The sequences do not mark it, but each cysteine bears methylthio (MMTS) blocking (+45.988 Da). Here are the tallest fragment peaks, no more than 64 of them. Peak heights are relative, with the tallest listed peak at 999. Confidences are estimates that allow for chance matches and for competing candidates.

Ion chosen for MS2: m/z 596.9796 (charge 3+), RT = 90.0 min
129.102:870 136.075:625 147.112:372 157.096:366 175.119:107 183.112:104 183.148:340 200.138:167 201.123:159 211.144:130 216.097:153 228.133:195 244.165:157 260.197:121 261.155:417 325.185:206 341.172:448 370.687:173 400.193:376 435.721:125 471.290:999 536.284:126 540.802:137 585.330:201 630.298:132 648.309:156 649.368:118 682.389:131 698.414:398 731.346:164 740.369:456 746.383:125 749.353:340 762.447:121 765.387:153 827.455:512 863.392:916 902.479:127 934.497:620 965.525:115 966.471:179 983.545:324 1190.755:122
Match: RQDFTTNVEINPINK
Certainty: 99%
Mods: none | Monoisotopic mass: 1787.9166 Da | Explained intensity: 57% | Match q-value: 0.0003 | From protein: NET1-associated nuclear protein 1 (NAN1, Q02931) | Protein positions: 433-447 | Precursor neutral mass: 1787.917 Da
Fragment assignments:
129.102 870 y1-H2O
136.075 625 ?
147.112 372 y1
157.096 366 ?
175.119 107 ?
183.112 104 ?
183.148 340 int(PI-CO)
200.138 167 int(IN-CO)
201.123 159 ?
211.144 130 int(PI)
216.097 153 int(TN)
228.133 195 int(IN)
244.165 157 ?
260.197 121 ?
261.155 417 y2
325.185 206 int(INP)
341.172 448 ?
370.687 173 ?
400.193 376 b3
435.721 125 ?
471.290 999 y4
536.284 126 ?
540.802 137 ?
585.330 201 y5
630.298 132 b5-H2O
648.309 156 b5
649.368 118 ?
682.389 131 ?
698.414 398 y6
731.346 164 b6-H2O
740.369 456 ?
746.383 125 ?
749.353 340 b6
762.447 121 ?
765.387 153 ?
827.455 512 y7
863.392 916 b7
902.479 127 ?
934.497 620 ?
965.525 115 ?
966.471 179 ?
983.545 324 ?
1190.755 122 ?

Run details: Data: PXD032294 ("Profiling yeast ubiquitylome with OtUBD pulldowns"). Source organism: Saccharomyces cerevisiae. Yeast grown in YPD to mid-log phase and lysed by cryogrinding with NEM. Lysate was native or urea-denatured, then pulled down with OtUBD or control resin and eluted with glycine pH 2.5. Proteins were MMTS-alkylated, trypsin-digested and analysed by LC-MS/MS on a Q Exactive. Experimental condition: material: whole cell lysate, affinity pulldown eluate; medium: YPD; time: mid-exponential phase. enzyme=trypsin. Analysis was carried out on Q Exactive.